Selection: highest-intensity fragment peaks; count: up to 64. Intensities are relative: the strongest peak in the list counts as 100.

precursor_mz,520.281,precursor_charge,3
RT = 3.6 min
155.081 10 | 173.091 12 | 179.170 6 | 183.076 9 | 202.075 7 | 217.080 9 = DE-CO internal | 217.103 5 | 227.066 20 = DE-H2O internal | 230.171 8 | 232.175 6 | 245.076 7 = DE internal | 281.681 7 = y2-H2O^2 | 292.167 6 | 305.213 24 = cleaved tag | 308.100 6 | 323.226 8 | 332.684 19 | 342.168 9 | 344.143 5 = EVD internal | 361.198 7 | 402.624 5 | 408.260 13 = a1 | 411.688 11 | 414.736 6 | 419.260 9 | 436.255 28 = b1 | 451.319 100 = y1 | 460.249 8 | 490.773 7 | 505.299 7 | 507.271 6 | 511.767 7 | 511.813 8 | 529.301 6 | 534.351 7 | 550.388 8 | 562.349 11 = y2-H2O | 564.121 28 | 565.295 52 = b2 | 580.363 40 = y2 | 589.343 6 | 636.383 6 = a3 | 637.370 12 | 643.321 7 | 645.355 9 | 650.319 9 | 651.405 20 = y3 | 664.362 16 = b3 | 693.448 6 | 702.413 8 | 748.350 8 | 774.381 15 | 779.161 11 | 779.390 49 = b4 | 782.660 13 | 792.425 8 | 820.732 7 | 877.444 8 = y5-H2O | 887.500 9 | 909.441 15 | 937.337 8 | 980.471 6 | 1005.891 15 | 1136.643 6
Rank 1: (tmtpro)-MEVDEAEK(tmtpro) (prob. 0.99)
PTMs: a TMTpro tag on the N-terminus and a TMTpro tag on K8; Molecular formula: C54[13C]14H113N11[15N]4O23S; Calculated monoisotopic mass: 1557.8206 Da; Matched intensity: 50%; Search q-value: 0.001; Source protein: 26S proteasome non-ATPase regulatory subunit 1 (PSMD1, Q99460); Location: 854-861; Precursor neutral mass: 1557.821 Da; Order not shown by the fragments: none

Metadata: Material from Homo sapiens was analysed. Recorded for this sample: run type: fraction series; material: spinal cord tissue; extract: high-pH reversed-phase peptide fraction; fraction: 43. Protease for the digest: trypsin. These are HCD spectra acquired on Orbitrap Astral.